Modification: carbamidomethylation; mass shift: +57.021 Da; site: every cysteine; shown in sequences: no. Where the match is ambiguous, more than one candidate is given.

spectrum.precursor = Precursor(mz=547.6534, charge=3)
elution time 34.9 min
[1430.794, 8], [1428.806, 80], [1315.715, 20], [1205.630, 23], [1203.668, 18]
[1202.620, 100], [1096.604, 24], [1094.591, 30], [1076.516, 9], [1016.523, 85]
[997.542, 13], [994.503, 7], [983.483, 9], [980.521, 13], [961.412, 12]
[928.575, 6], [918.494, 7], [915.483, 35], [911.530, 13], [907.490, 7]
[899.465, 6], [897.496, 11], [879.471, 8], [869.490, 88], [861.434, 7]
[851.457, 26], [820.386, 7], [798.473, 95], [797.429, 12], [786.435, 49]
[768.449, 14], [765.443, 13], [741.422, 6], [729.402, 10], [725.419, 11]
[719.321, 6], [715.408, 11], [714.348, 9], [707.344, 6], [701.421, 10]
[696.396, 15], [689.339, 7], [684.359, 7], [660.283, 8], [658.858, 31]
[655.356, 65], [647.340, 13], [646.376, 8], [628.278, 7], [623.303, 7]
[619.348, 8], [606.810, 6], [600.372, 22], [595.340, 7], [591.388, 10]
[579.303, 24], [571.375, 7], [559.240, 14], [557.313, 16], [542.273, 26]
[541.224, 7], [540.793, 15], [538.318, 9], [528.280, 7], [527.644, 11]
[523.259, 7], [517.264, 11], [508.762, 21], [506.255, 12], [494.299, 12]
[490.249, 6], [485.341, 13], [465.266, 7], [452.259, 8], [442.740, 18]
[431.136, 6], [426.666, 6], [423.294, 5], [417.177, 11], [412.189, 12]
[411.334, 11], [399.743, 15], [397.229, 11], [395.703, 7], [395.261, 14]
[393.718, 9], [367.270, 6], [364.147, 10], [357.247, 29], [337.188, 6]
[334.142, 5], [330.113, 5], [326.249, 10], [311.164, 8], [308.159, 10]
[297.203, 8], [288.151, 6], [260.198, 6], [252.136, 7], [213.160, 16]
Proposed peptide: IVIISVTEGEDKPLK
Estimated probability: 99%
Theoretical neutral mass: 1639.9396 Da
Precursor mass error: -0.8 ppm
Intensity explained: 31%
Organism: Flavobacterium johnsoniae
Measured neutral mass: 1639.938 Da
Residues the ladder does not order: I1-V2, S5-V6, L14-K15
Ion assignments: 260.198 y2 | 357.247 y3 | 485.341 y4 | 600.372 y5 | 729.402 y6 | 786.435 y7 | 393.718 y7++ | 915.483 y8 | 1016.523 y9 | 508.762 y9++ | 1202.620 y11 | 1315.715 y12 | 1428.806 y13 | 213.160 b2 | 326.249 b3

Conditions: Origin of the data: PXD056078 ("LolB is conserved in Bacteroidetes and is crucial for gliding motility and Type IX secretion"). The sample originates from Flavobacterium johnsoniae. Proteolytic enzyme: trypsin. Instrument = timsTOF Pro.